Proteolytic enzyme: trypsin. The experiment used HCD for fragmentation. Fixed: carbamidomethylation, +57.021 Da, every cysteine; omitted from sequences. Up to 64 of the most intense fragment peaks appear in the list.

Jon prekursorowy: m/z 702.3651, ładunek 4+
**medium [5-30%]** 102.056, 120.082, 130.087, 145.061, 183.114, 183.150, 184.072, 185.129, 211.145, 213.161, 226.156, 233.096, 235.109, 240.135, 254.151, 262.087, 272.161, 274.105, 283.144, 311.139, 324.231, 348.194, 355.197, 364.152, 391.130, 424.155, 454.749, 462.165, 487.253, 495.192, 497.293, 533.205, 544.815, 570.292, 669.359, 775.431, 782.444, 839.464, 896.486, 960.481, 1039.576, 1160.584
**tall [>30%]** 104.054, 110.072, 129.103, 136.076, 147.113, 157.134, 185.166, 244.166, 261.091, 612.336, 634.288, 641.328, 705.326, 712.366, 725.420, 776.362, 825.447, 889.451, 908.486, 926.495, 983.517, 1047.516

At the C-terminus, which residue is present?
Lysine, K.

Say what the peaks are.
y1 147.113
y2 244.166
y4 487.253
y5 634.288
y6 705.326
y7 776.362
y8 889.451
y9 960.481
y10 1047.516
b2 145.061
b3 274.105
b6 612.336
b7 725.420
b8 782.444
b9 839.464
b10 926.495
b11 1039.576
y1-H2O 129.103
y1-NH3 130.087
y2-H2O 226.156
y3-H2O 355.197
y5-CH4SO 570.292
y7-CH4SO 712.366
y8-CH4SO 825.447
y9-CH4SO 896.486
y10-CH4SO 983.517
b10-H2O 908.486
b10-H2O^2 454.749
b13-H2O^2 641.328
internal AI-CO 157.134
internal PL-CO 183.150
internal AI 185.129
internal PL 211.145
internal ME-CO 233.096
internal YA 235.109
internal LSA-H2O 254.151
internal ME 261.091
internal M[Oxidation]N 262.087
internal LSA 272.161
internal PLL 324.231
internal YAI 348.194
internal EYA 364.152
internal M[Oxidation]NE 391.130
internal MEY 424.155
internal AM[Oxidation]NE 462.165
internal MEYA 495.192
E immonium 102.056
M immonium 104.054
Y immonium 136.076

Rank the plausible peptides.
SGEKPLLGGSLMEYAILSAIAAM[Oxidation]NEPK
Assignment confidence: 99%
Lower-ranked matches: none close